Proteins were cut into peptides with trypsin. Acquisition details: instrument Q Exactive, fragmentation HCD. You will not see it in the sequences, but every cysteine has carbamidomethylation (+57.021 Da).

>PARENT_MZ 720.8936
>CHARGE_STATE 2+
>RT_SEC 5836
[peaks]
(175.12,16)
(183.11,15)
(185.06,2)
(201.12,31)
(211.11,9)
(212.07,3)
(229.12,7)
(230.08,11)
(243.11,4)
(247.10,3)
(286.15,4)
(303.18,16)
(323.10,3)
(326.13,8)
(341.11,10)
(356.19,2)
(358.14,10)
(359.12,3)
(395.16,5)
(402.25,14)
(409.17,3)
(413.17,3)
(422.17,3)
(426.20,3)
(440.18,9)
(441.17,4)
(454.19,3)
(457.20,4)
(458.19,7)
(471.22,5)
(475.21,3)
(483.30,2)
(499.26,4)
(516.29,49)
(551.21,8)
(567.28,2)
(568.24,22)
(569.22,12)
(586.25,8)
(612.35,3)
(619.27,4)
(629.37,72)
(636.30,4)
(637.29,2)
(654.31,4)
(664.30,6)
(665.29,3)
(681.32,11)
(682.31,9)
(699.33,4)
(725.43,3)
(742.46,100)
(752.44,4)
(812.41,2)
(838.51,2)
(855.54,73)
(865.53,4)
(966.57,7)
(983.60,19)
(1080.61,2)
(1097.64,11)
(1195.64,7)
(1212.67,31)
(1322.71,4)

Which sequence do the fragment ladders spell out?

Since the precursor at m/z 720.8936 has charge 2+, its neutral mass is 1439.773 Da.

We read the y series from the C-terminus, starting from water plus a proton (19.018):
y1 175.12: +156.10 = R
y2 303.18: +128.06 = Q
y3 402.25: +99.07 = V
y4 516.29: +114.04 = N
y5 629.37: +113.08 = L/I
y6 742.46: +113.09 = L/I
y7 855.54: +113.08 = L/I
y8 983.60: +128.06 = Q
y9 1097.64: +114.04 = N
y10 1212.67: +115.03 = D
MH+ exceeds the last y ion by 228.11, corresponding to a mass that would fit D + L/I, or E + V, or M + P

b fragments, read from the N-terminus, starting with one proton (1.007):
b2 229.12: +228.11 = a mass that would fit D + L/I, or E + V, or M + P
b4 458.19: +229.07 = a mass that would fit D + N
b5 586.25: +128.06 = Q
b6 699.33: +113.08 = L/I
b7 812.41: +113.08 = L/I

From these steps alone: [228.11]DNQLLLNVQR. L is written for L/I.

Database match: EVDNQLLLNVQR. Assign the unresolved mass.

EV weighs 228.111, for the gap of 228.11.
The peptide's calculated mass is 1439.773 Da.

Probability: 0.99
Fragment assignments:
742.46	y6
855.54	y7
629.37	y5
516.29	y4
201.12	a2
1212.67	y10
568.24	b5-H2O
983.60	y8
303.18	y2
175.12	y1
402.25	y3
569.22	b5-NH3
681.32	b6-H2O
230.08	DN internal
1097.64	y9
358.14	DNQ internal
682.31	b6-NH3
211.11	b2-H2O
440.18	b4-H2O
586.25	b5
326.13	b3-H2O
229.12	b2
1195.64	y10-NH3
458.19	b4
966.57	y8-NH3
471.22	DNQL internal
286.15	y2-NH3
457.20	VDNQ internal
243.11	NQ internal
699.33	b6
499.26	y4-NH3
725.43	y6-NH3
612.35	y5-NH3
838.51	y7-NH3
1080.61	y9-NH3
812.41	b7
356.19	NQL internal